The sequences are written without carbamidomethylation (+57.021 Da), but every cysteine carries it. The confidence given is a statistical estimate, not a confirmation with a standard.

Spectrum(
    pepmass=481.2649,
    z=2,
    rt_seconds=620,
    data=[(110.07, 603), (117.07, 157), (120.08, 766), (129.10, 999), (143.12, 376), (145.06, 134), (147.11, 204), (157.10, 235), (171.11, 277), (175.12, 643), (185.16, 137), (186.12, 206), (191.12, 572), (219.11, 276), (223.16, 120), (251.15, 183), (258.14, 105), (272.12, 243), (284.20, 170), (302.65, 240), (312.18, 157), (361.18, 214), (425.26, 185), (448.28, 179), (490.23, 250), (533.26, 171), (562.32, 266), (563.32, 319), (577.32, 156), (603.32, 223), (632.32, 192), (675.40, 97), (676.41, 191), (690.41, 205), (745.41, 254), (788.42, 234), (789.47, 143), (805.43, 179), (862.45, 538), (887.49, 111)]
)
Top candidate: VGDLESTIK
Certainty: 99%
PTMs: none
Formula: C41H72N10O16
Intensity explained: 27%
Backbone bonds with an ion: 6 of 8
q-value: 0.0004
Organism: Brachypodium distachyon
Measured neutral mass: 960.515 Da
Assigned peaks: a2 = 129.10, y1 = 147.11, b2 = 157.10, b3 = 272.12, y4 = 448.28, y5 = 577.32, y6 = 690.41, y7 = 805.43, y8 = 862.45

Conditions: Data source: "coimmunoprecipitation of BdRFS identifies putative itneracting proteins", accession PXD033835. The sample was taken from Brachypodium distachyon. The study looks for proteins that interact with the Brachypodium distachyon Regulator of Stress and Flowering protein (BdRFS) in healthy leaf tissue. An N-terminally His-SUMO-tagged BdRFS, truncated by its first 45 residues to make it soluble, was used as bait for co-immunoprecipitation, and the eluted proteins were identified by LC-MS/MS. Recorded for this sample: material: leaf; health: healthy; extract: co-immunoprecipitation eluate, in-gel trypsin digest. For digestion, trypsin was used. Instrument: Q Exactive HF (fragmentation by HCD).